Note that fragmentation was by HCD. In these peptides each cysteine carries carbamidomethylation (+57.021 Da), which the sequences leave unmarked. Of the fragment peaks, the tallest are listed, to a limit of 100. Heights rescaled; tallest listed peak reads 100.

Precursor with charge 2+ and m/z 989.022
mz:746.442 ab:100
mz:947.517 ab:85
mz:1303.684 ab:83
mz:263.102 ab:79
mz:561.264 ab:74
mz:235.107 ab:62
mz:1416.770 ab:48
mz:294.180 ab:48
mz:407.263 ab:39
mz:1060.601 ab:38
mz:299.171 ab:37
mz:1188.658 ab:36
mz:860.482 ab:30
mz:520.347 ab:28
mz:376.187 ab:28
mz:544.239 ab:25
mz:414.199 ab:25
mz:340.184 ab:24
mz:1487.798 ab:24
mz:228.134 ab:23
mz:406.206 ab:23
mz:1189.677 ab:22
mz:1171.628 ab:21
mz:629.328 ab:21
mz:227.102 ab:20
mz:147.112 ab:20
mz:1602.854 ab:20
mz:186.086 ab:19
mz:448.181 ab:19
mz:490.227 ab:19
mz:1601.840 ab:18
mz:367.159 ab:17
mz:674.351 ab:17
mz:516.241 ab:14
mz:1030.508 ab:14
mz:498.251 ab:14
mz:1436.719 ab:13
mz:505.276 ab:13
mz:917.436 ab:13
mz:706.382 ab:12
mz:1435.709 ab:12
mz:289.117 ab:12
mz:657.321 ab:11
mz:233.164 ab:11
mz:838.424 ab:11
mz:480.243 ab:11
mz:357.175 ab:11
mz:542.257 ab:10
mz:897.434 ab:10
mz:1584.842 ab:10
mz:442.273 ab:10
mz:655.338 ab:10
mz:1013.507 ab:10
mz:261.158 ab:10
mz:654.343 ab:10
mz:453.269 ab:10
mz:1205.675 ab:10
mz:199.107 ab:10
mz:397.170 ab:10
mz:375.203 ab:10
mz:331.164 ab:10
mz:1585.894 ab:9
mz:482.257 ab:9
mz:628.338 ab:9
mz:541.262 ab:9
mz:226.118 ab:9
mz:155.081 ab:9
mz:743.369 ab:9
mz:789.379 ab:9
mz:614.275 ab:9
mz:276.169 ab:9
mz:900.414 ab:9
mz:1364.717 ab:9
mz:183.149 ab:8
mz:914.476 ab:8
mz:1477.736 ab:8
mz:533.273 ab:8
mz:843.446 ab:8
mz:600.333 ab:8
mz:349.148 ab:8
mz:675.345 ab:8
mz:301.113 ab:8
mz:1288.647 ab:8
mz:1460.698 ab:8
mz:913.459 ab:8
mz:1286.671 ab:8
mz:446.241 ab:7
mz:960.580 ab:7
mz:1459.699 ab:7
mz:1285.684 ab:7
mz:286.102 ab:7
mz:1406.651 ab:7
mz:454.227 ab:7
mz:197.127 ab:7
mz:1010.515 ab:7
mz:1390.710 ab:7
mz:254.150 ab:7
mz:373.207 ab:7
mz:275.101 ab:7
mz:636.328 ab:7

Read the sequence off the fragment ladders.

The 2+ precursor at m/z 989.022 corresponds to a neutral mass of 1976.029 Da.

y series, reading in from the C-terminus, initial value water plus a proton (19.018):
y1 147.112: +128.094 = K
y2 294.180: +147.068 = F
y3 407.263: +113.083 = L/I
y4 520.347: +113.084 = L/I
y6 746.442: +226.095 = a gap, perhaps E + P
y7 860.482: +114.040 = N
y8 947.517: +87.035 = S
y9 1060.601: +113.084 = L/I
y10 1188.658: +128.057 = Q
y11 1303.684: +115.026 = D
y12 1416.770: +113.086 = L/I
y13 1487.798: +71.028 = A
y14 1601.840: +114.042 = N
From the final y ion to the full peptide (MH+): 375.20 = an unresolved gap

b ladder, starting at 1.007 for a proton, read from the N-terminus:
b2 263.102: +262.095 = a gap, perhaps D + F, or M + M
b3 376.187: +113.085 = L/I
b4 490.227: +114.040 = N
b5 561.264: +71.037 = A
b6 674.351: +113.087 = L/I
b7 789.379: +115.028 = D
b8 917.436: +128.057 = Q
b9 1030.508: +113.072 = L/I

So far the sequence reads [262.095]LNALDQLSN[226.095]LLFK, with masses in place of the unread parts. Any L could be I.

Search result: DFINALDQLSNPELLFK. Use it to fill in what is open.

Gap 262.095 -> DF (262.095)
Gap 226.095 -> PE (226.095)
Its calculated mass is 1976.025 Da, and the precursor gives 1976.029.

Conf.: secure, 99%
Fragment matches: y6 = 746.44 | y8 = 947.52 | y11 = 1303.68 | b2 = 263.10 | b5 = 561.26 | a2 = 235.11 | y12 = 1416.77 | y2 = 294.18 | y3 = 407.26 | y9 = 1060.60 | INA internal = 299.17 | y10 = 1188.66 | y7 = 860.48 | y4 = 520.35 | b3 = 376.19 | b5-NH3 = 544.24 | NALD internal = 414.20 | PEL internal = 340.18 | y13 = 1487.80 | IN internal = 228.13 | y10-NH3 = 1171.63 | PE internal = 227.10 | y1 = 147.11 | y14 iso1 = 1602.85 | NA internal = 186.09 | b4 = 490.23 | y14 = 1601.84 | b6 = 674.35 | b9 = 1030.51 | b8 = 917.44 | b6-NH3 = 657.32 | FI-CO internal = 233.16 | LDQ internal = 357.18 | FI internal = 261.16 | PELL internal = 453.27 | PE-CO internal = 199.11 | FIN internal = 375.20 | b7 = 789.38 | y2-H2O = 276.17 | b8-NH3 = 900.41 | a5 = 533.27 | PELLF internal = 600.33 | FINA internal = 446.24 | y11-H2O = 1285.68 | NPEL internal = 454.23